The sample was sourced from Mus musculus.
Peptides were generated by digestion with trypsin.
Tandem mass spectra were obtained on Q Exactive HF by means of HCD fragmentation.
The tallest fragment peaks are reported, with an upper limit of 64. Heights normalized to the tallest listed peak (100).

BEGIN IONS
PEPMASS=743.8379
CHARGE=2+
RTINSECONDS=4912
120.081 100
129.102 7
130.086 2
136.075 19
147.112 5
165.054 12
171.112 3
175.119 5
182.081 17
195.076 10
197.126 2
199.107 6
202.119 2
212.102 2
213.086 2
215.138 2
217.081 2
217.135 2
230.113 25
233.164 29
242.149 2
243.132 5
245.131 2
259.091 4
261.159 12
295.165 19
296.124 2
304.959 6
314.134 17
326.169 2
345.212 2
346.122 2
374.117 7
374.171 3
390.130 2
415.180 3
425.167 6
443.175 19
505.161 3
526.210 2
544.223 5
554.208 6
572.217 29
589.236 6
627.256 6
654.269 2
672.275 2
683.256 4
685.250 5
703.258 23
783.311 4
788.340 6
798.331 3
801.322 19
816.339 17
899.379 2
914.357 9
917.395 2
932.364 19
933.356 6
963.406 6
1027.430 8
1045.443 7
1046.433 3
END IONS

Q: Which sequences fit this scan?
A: TQPTDEEMLFIY 99%

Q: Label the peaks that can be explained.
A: 120.081: imm F | 136.075: imm Y | 171.112: internal PT-28 | 182.081: y1 | 199.107: internal PT | 202.119: a2 | 212.102: b2-18 | 213.086: b2-17 | 217.081: internal TD | 217.135: internal ML-28 | 230.113: b2 | 233.164: internal LF-28 | 245.131: internal ML | 259.091: internal EE | 261.159: internal LF | 295.165: y2 | 296.124: internal PTD-18 | 314.134: internal PTD | 346.122: internal TDE | 374.117: internal DEE | 374.171: internal EML | 390.130: internal EEM | 443.175: internal PTDE | 505.161: internal DEEM | 526.210: b5-17 | 572.217: internal PTDEE | 654.269: b6-18 | 672.275: b6 | 703.258: internal PTDEEM | 783.311: b7-18 | 801.322: b7 | 914.357: b8-18 | 932.364: b8 | 1027.430: b9-18 | 1045.443: b9

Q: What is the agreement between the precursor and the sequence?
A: The error is -5.7 ppm relative to the theoretical m/z of 743.8422.

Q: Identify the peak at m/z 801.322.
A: The annotation at m/z 801.322 is b7, which stands for the first 7 residues (TQPTDEE), charge 1+.

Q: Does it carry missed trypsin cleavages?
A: None.